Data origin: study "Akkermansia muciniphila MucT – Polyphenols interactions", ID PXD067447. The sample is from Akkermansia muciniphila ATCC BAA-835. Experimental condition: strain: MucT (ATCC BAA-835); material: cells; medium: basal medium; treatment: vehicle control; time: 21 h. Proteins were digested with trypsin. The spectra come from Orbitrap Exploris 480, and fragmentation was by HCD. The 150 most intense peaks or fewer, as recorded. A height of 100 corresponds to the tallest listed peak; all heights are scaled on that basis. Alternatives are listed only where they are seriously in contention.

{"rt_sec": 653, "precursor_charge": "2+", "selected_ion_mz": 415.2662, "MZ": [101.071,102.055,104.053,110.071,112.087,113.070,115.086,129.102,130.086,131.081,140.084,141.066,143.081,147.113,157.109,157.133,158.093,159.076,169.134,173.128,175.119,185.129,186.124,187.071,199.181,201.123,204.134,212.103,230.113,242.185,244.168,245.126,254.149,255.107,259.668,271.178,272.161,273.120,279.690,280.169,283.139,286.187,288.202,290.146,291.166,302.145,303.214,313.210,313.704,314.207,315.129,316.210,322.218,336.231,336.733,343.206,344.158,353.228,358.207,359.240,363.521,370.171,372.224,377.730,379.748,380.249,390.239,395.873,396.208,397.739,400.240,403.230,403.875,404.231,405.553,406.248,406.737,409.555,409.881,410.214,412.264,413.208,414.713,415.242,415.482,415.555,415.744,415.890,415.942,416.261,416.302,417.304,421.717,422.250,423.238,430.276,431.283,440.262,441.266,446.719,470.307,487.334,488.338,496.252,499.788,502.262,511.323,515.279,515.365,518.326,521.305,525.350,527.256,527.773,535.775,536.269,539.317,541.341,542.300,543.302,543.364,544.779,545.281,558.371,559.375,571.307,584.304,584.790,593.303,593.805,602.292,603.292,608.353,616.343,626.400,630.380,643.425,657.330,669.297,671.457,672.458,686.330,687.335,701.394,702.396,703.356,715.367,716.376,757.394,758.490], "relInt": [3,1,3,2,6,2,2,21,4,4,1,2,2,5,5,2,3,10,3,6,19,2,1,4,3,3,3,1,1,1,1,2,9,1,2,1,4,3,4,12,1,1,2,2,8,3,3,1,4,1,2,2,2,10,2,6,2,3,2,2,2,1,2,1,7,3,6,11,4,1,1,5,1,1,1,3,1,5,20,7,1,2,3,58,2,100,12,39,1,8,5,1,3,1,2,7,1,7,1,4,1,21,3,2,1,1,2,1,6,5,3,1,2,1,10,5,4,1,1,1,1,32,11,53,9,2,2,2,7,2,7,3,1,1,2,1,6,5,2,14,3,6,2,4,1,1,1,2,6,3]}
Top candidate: ASIAALRK
Conf.: 99%
Mods: none
Elemental formula: C36H68N12O10
Calculated monoisotopic mass: 828.5181 Da
Error: -0.3 ppm
Matched intensity: 25%
Protein match: DNA repair protein RecN (Amuc_0877, B2UQH5)
Protein's organism: Akkermansia muciniphila
Neutral mass: 828.518 Da
Fragment annotation: imm. R-NH3 at 112.087, y1-H2O at 129.102, y1-NH3 at 130.086, a2 at 131.081, b2-H2O at 141.066, y1 at 147.113, b2 at 159.076, y4 2+ at 244.168, b3-H2O at 254.149, y5-NH3 2+ at 271.178, b3 at 272.161, y5 2+ at 279.690, y2-NH3 at 286.187, y2 at 303.214, y6 2+ at 336.231, y6 2+ isotope at 336.733, y7 2+ at 379.748, y7 2+ isotope at 380.249, int(AALR) at 412.264, y4-NH3 at 470.307, y4 at 487.334, y4 isotope at 488.338, y5-NH3 at 541.341, y5 at 558.371, y5 isotope at 559.375, y6 at 671.457, y6 isotope at 672.458, y7 at 758.490
Another precursor seems to contribute: RPVSMDRLDR, charge 3, m/z 415.56; its peaks: y1 at 175.119, y2 at 290.146, b3 at 353.228, y3 at 403.230, b4 at 440.262, b6 at 686.330